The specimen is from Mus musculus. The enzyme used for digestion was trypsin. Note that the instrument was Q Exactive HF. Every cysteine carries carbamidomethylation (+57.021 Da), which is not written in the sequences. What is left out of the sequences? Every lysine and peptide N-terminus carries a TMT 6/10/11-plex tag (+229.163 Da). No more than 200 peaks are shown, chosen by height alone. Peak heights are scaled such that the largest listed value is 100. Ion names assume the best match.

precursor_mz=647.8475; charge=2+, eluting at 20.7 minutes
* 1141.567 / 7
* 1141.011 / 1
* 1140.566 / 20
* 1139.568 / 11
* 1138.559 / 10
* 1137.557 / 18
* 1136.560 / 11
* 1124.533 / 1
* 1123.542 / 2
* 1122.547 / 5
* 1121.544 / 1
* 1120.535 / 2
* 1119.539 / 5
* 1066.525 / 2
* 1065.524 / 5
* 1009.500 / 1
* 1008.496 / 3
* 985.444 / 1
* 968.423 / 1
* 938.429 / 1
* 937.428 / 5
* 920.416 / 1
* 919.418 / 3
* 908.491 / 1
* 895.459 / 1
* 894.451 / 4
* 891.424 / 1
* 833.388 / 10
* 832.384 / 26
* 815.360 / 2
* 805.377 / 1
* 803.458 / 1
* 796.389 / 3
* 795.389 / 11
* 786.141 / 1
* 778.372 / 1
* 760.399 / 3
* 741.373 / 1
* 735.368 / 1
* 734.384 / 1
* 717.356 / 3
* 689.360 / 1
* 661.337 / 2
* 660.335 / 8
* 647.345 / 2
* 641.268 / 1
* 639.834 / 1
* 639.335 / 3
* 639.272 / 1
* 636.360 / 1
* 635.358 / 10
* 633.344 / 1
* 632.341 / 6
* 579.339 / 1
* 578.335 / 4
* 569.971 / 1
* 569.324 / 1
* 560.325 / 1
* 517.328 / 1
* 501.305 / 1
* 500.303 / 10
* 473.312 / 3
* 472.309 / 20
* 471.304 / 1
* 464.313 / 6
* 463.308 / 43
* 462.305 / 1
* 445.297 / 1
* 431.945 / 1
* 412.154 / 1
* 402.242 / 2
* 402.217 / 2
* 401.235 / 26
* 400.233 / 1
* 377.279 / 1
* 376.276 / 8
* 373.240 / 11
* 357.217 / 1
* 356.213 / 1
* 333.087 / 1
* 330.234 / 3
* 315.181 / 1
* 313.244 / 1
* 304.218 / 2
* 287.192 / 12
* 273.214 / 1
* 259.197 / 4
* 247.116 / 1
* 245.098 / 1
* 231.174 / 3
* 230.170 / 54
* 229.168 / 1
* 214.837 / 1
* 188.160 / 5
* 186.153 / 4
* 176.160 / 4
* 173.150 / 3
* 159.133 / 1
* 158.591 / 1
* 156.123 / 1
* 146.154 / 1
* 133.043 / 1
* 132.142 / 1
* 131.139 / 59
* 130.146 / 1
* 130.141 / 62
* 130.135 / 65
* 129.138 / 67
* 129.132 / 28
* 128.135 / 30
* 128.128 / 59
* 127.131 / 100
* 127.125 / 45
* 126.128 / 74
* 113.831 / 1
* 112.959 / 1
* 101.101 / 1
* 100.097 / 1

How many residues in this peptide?
The peptide is 8 residues long.

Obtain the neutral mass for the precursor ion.
Applying (m/z − 1.00728) × 2 yields 1293.680 Da.

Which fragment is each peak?
376.28 (y(1)); 463.31 (y(2)); 578.34 (y(3)); 635.36 (y(4)); 795.39 (y(5)); 894.45 (y(6)); 1008.50 (y(7)); 287.19 (b(1)); 401.24 (b(2)); 500.30 (b(3)); 660.34 (b(4)); 717.36 (b(5)); 832.38 (b(6)); 919.42 (b(7)); 445.30 (y(2)-H2O); 560.33 (y(3)-H2O); 815.36 (b(6)-NH3); 259.20 (a(1)); 373.24 (a(2)); 472.31 (a(3)); 632.34 (a(4)); 689.36 (a(5)); 891.42 (a(7)); 639.34 (prec-NH3 2+); 333.09 (int(CGD)); 133.04 (immonium C(cam)); 230.17 (whole tag); 126.13 (reporter); 127.13 (reporter); 127.13 (reporter); 128.13 (reporter); 128.14 (reporter); 129.13 (reporter); 129.14 (reporter); 130.14 (reporter); 130.14 (reporter); 130.15 (reporter); 131.14 (reporter); 132.14 (reporter iso1); 231.17 (whole tag iso1); 377.28 (y(1) iso1); 402.24 (b(2) iso1); 464.31 (y(2) iso1); 473.31 (a(3) iso1); 501.31 (b(3) iso1); 579.34 (y(3) iso1); 633.34 (a(4) iso1); 636.36 (y(4) iso1); 639.83 (prec-NH3 2+ iso1); 661.34 (b(4) iso1); 796.39 (y(5) iso1); 833.39 (b(6) iso1); 895.46 (y(6) iso1); 920.42 (b(7) iso1); 1009.50 (y(7) iso1)

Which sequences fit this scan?
1. GNVCGDSK, very high, 99%

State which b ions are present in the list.
b1, b2, b3, b4, b5, b6 and b7.

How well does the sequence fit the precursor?
The calculated value is m/z 647.8449, and the resulting error is +4.0 ppm.

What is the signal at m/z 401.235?
That peak, m/z 401.235, is b(2): the first 2 residues (GN), charge 1+.

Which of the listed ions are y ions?
y1, y2, y3, y4, y5, y6 and y7.